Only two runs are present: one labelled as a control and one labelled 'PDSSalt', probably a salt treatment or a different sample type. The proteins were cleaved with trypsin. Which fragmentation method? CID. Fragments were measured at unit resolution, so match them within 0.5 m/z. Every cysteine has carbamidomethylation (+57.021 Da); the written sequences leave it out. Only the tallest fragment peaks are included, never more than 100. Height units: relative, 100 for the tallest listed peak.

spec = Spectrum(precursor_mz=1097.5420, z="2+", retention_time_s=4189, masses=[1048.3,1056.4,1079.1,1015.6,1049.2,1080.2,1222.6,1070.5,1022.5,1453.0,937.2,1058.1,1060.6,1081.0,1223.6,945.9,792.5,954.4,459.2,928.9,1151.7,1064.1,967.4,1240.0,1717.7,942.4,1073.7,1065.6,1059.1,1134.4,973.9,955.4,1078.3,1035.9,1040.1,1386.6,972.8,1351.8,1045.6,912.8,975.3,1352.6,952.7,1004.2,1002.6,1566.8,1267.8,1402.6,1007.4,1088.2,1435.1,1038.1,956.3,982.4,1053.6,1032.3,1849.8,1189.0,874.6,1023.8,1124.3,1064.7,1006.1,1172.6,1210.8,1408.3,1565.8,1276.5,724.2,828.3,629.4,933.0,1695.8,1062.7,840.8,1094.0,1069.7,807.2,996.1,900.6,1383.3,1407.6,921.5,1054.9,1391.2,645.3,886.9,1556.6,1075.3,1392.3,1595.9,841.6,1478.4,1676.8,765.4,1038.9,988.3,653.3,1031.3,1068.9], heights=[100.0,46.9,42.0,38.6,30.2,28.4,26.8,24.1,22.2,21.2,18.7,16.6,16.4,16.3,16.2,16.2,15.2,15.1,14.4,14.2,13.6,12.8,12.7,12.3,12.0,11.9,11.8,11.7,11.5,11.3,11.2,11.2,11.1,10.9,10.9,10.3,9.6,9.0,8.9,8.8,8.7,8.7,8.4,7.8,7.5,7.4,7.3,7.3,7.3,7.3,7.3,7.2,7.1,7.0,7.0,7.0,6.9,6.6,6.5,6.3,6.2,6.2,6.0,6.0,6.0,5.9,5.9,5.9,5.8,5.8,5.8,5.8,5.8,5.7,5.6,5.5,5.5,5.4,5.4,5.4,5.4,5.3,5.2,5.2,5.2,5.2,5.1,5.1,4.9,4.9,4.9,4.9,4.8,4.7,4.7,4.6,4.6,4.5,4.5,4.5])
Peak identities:
459.2 y_4
792.5 y_7 +YAV
921.5 y_8 +E
1022.5 y_9 +T
1151.7 y_10 +E
1222.6 y_11 +A
1351.8 y_12 +E
1453.0 y_13 +T
945.9 y_17++
1172.6 b_11
1402.6 b_13 +TE
1849.8 b_17
1676.8 y_15-H2O
937.2 y_17-H2O++
954.4 b_9-H2O
1717.7 b_16-H2O
1015.6 a_10
955.4 b_9-H2O 13C
1223.6 y_11 13C
1352.6 y_12 13C
Ranked matches:
#1 SSEPVELTEAETEYAVNVVK | 0.99
Modifications: none
Molecular formula: C95H152N22O37
Monoisotopic mass: 2193.0689 Da
Error: +0.3 ppm
Intensity explained: 26%
Bonds covered: 10 of 19
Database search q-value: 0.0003
Order not fixed by the main ion series: S1-E3, P4-L7, Y14-V16, V18-K20